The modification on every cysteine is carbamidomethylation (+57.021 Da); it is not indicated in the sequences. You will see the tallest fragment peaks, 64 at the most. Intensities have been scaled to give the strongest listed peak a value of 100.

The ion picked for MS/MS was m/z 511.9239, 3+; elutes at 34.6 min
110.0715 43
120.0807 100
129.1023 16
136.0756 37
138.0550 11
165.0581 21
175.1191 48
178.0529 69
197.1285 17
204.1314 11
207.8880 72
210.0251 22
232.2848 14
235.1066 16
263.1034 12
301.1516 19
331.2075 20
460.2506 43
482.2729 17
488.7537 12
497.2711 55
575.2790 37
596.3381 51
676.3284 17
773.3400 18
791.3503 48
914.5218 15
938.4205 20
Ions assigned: 120.0807 F immonium | 175.1191 y1 | 197.1285 int(PV) | 235.1066 int(FD-CO) | 263.1034 int(FD) | 301.1516 b3 | 331.2075 y3 | 460.2506 y4 | 497.2711 b5 | 575.2790 y5 | 596.3381 b6 | 676.3284 y6 | 773.3400 y7-H2O | 791.3503 y7 | 938.4205 y8
Top candidate: KGDPVVFDTDEGVR (prob. 99%)
Chemical formula: C66H104N18O24
Calculated monoisotopic mass: 1532.7471 Da
Precursor mass error: +1.8 ppm
Share of listed intensity explained: 59%
Cleavages seen: 9 of 13
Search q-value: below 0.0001
Protein match: Probable acetyl-CoA acetyltransferase (RAM_08015, A0A9R0U702)
Position in protein: 208-221
Precursor neutral mass: 1532.750 Da

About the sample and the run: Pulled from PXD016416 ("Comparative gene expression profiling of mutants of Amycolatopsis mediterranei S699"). Sample: Amycolatopsis mediterranei S699. Sample conditions: material: cells. The proteins had been digested by trypsin. The experiment used Q Exactive as its mass spectrometer.